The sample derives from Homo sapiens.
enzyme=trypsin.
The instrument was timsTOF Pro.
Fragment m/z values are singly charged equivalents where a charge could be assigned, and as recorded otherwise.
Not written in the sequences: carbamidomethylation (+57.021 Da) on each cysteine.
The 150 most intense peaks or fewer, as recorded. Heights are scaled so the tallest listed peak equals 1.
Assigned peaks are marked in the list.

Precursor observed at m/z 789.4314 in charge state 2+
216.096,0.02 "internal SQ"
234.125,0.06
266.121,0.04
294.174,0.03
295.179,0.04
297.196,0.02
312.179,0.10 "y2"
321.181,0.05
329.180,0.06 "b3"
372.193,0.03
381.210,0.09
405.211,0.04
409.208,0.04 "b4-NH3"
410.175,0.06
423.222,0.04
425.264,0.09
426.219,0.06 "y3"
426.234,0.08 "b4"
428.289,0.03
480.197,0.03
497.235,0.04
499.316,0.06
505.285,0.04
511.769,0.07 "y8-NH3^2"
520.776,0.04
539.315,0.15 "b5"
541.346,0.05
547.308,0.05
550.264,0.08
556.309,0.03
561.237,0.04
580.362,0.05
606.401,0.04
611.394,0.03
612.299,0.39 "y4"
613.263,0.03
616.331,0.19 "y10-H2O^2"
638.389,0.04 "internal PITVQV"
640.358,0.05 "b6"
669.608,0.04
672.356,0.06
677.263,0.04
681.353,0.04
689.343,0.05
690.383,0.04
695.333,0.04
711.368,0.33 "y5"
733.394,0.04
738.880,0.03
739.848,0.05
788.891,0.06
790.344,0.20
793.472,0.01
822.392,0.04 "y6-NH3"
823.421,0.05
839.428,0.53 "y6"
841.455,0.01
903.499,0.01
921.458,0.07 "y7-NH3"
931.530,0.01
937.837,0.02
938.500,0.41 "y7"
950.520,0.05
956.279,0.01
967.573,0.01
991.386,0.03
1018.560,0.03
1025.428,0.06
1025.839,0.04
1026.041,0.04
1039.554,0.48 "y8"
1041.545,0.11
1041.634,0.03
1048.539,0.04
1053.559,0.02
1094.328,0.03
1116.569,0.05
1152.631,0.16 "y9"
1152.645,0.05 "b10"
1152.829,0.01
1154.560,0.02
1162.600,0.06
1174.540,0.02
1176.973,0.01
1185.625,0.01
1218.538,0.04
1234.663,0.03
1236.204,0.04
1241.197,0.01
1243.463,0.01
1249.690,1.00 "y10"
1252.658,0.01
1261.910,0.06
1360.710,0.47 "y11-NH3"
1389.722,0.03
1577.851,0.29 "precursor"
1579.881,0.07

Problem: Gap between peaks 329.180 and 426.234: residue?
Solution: The residue mass of proline (P) is 97.053, which matches the gap of 97.054.

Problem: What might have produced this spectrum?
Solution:
* LSQPITVQVWNHR | 99%

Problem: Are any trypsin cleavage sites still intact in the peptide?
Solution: No missed sites.